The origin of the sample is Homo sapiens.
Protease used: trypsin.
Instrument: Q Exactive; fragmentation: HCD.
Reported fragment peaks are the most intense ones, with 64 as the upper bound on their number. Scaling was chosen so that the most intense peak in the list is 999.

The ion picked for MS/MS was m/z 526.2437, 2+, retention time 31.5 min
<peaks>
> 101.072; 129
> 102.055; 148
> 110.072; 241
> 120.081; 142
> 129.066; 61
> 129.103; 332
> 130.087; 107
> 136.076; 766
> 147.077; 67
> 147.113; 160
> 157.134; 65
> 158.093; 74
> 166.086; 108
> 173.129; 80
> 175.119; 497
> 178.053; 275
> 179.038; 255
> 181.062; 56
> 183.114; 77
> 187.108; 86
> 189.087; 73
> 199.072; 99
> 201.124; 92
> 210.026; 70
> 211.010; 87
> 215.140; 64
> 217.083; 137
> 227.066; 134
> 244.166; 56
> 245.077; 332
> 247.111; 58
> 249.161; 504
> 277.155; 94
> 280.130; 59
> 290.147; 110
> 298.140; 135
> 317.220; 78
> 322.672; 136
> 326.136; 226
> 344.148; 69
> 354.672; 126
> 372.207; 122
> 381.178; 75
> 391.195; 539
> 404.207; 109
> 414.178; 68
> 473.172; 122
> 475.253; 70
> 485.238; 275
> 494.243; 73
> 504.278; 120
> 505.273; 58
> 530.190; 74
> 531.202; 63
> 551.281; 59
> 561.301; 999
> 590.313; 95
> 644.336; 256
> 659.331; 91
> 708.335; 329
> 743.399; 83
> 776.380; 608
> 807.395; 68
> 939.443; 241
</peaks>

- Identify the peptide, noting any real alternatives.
  EDVM(ox)GITDR
Probability: 99%
Not ruled out: none close

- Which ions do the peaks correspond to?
  - y1, 175.119
- y2, 290.147
- y3, 391.195
- y4, 504.278
- y5, 561.301
- y6, 708.335
- y6²⁺, 354.672
- y7²⁺, 404.207
- b2, 245.077
- b3, 344.148
- y1-NH3, 158.093
- y6-CH4SO, 644.336
- y6-CH4SO²⁺, 322.672
- y7-CH4SO²⁺, 372.207
- b2-H2O, 227.066
- b3-H2O, 326.136
- b4-H2O, 473.172
- b5-H2O, 530.190
- a1, 102.055
- a2, 217.083
- precursor-CH4SO²⁺, 494.243

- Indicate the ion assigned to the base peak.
  The ion at m/z 561.301 is y5, corresponding to the last 5 residues (GITDR), charge 1+.

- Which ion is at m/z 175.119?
  Peak at m/z 175.119, assigned y1: the last residue (R), charge 1+.